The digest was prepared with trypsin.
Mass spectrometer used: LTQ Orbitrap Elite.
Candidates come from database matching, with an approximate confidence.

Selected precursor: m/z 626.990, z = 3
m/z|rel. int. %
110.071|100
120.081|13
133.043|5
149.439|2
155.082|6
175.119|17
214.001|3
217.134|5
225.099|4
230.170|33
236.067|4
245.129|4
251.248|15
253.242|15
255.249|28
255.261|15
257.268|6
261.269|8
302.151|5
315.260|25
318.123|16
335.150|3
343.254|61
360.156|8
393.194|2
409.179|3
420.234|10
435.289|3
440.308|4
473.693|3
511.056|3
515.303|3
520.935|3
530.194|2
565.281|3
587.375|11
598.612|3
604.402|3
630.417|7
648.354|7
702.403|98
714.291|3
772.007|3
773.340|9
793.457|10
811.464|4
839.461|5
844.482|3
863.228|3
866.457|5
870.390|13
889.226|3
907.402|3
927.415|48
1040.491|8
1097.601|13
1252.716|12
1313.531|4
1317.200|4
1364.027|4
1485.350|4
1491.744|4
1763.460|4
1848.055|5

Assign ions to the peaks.
  175.12 y1
  335.15 y2
  773.34 y6
  870.39 y7
  927.42 y8
  1040.49 y9
  343.25 b1
  440.31 b2
  587.38 b3
  702.40 b4
  839.46 b5
  420.23 b5^2
  318.12 y2-NH3
  315.26 a1
  811.46 a5
  155.08 int. GP
  217.13 int. PF-CO
  245.13 int. PF
  302.15 int. GPF
  360.16 int. PFD
  110.07 immonium H
  120.08 immonium F
  133.04 immonium C(cam)
  230.17 intact tag

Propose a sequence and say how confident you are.
(tmt)-IPFDHLGPFGSFC(cam)R
Confidence: 99%

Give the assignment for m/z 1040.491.
Peak at m/z 1040.491, assigned y9: the last 9 residues (LGPFGSFCR), charge 1+.